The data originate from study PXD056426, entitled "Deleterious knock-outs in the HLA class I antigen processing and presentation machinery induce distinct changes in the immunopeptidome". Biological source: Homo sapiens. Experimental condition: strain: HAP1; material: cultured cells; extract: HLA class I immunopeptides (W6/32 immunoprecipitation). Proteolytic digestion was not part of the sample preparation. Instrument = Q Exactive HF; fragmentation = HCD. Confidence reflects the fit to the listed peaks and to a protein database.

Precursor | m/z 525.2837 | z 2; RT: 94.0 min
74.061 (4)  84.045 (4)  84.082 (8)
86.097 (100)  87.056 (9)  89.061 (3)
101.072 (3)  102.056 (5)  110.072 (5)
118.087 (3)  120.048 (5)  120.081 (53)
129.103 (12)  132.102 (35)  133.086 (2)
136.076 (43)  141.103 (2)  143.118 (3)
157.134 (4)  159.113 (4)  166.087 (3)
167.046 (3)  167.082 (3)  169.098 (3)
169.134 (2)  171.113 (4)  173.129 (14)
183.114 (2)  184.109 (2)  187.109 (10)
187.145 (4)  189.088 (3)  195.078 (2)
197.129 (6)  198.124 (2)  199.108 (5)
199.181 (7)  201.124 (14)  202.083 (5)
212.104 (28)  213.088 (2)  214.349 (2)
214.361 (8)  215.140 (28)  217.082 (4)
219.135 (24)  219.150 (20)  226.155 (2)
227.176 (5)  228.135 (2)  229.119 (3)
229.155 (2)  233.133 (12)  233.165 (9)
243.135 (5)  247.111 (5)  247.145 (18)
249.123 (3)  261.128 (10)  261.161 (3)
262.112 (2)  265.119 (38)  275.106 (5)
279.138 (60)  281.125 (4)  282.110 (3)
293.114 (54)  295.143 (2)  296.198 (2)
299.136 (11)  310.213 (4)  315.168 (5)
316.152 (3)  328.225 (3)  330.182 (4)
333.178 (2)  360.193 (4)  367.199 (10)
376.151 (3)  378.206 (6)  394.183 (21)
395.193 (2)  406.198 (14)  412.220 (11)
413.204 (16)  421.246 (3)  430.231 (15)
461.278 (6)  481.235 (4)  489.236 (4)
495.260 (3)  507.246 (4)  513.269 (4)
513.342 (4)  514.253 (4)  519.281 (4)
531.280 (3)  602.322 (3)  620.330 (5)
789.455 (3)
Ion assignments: {"132.102": "y(1)", "219.135": "y(2)", "333.178": "y(3)", "430.231": "y(4)", "531.280": "y(5)", "293.114": "b(2)", "406.198": "b(3)", "519.281": "b(4)", "620.330": "b(5)", "201.124": "y(2)-H2O", "315.168": "y(3)-H2O", "316.152": "y(3)-NH3", "412.220": "y(4)-H2O", "413.204": "y(4)-NH3", "513.269": "y(5)-H2O", "514.253": "y(5)-NH3", "275.106": "b(2)-H2O", "602.322": "b(5)-H2O", "265.119": "a(2)", "378.206": "a(3)", "171.113": "internal-TP-CO", "184.109": "internal-PN-CO", "187.145": "internal-LT-CO", "197.129": "internal-LT-H2O", "199.108": "internal-TP", "199.181": "internal-IL-CO", "202.083": "internal-NS", "212.104": "internal-PN", "215.140": "internal-LT", "227.176": "internal-IL", "243.135": "internal-EI", "281.125": "internal-PNS-H2O", "299.136": "internal-PNS", "310.213": "internal-ILT-H2O", "328.225": "internal-ILT", "74.061": "immonium T", "84.045": "immonium E-H2O", "86.097": "immonium L/I", "87.056": "immonium N", "102.056": "immonium E", "136.076": "immonium Y"}
What it could be:
1. YEILTPNSI (near certain)
Mods: none
Chemical formula: C48H76N10O16
Theoretical neutral mass: 1048.5441 Da
Error: +8.3 ppm
Backbone bonds with an ion: 7 of 8
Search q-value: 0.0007
Taxon: Homo sapiens
Measured neutral mass: 1048.553 Da
Stretches of unproven order: Y1-E2